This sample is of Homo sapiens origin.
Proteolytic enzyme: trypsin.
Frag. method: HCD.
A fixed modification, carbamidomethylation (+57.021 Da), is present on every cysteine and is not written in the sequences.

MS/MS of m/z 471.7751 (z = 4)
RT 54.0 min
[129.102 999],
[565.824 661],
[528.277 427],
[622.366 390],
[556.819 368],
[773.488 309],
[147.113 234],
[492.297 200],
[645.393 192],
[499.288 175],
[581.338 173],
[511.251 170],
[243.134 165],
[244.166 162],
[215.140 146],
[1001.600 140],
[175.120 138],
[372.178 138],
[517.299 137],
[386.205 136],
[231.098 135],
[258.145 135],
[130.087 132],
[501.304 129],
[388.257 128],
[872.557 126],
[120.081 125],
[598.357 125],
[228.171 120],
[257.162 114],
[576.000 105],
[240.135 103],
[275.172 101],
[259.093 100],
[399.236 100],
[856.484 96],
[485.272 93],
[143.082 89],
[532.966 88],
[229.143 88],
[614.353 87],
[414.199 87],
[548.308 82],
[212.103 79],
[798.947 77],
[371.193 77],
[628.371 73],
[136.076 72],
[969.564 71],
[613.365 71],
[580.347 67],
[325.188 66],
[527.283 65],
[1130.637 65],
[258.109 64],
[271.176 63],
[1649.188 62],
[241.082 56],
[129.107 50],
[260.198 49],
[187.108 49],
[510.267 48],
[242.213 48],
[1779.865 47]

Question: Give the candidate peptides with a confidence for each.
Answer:
- [+43.0058]-VKQELLEEVKKELQK (secure)

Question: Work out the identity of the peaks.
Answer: 147.113 = y1; 275.172 = y2; 388.257 = y3; 517.299 = y4; 645.393 = y5; 773.488 = y6; 872.557 = y7; 1001.600 = y8; 501.304 = y8^2; 1130.637 = y9; 565.824 = y9^2; 622.366 = y10^2; 581.338 = y14^3; 143.082 = b1; 271.176 = b2; 399.236 = b3; 528.277 = b4; 129.102 = y1-18; 130.087 = y1-17; 257.162 = y2-18; 258.145 = y2-17; 499.288 = y4-18; 628.371 = y5-17; 492.297 = y8-18^2; 556.819 = y9-18^2; 613.365 = y10-18^2; 798.947 = y13-17^2; 510.267 = b4-18; 511.251 = b4-17; 215.140 = int. EL-28; 228.171 = int. VK; 231.098 = int. EE-28; 241.082 = int. EE-18; 243.134 = int. EL; 258.109 = int. QE; 259.093 = int. EE; 371.193 = int. QEL; 372.178 = int. LEE; 386.205 = int. KQE

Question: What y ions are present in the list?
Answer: y1, y2, y3, y4, y5, y6, y7, y8, y9, y10 and y14.

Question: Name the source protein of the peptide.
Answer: Vasodilator-stimulated phosphoprotein (VASP, P50552), residues 347 to 361.

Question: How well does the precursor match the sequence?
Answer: Calculated m/z 471.7755 implies an error of -0.8 ppm.